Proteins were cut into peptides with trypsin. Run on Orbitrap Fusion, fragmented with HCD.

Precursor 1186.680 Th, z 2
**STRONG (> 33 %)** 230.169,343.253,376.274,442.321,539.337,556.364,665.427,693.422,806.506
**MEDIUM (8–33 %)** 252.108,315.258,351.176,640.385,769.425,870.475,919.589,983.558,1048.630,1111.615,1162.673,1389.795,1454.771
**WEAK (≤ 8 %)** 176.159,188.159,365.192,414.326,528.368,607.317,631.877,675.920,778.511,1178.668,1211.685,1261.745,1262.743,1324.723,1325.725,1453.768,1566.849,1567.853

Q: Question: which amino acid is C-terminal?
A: Lysine [K].

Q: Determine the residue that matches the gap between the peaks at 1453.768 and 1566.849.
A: The difference is 113.081, which corresponds to leucine or isoleucine (L/I), residue mass 113.084.

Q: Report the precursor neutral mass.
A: With 1.00728 as the proton mass, (m/z − 1.00728) × 2 = 2371.345 Da.

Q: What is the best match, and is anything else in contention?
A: (+229.16)-IVNHLIENVQLTETYK(+229.16)
ID confidence: 99%

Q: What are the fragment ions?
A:
m/z 376.27: y1 +K(+229.16)
m/z 539.34: y2 +Y
m/z 640.39: y3 +T
m/z 769.43: y4 +E
m/z 870.48: y5 +T
m/z 983.56: y6 +L
m/z 1111.62: y7 +Q
m/z 1324.72: y9 +NV
m/z 1453.77: y10 +E
m/z 1566.85: y11 +I
m/z 343.25: b1 +(+229.16)-I
m/z 442.32: b2 +V
m/z 556.36: b3 +N
m/z 693.42: b4 +H
m/z 806.51: b5 +L
m/z 919.59: b6 +I
m/z 1048.63: b7 +E
m/z 1162.67: b8 +N
m/z 1261.75: b9 +V
m/z 1389.80: b10 +Q
m/z 315.26: a1
m/z 414.33: a2
m/z 528.37: a3
m/z 665.43: a4
m/z 778.51: a5
m/z 252.11: int. NH
m/z 351.18: int. VNH
m/z 365.19: int. NHL
m/z 230.17: intact tag
m/z 1262.74: b9 isotope
m/z 1325.73: y9 isotope
m/z 1567.85: y11 isotope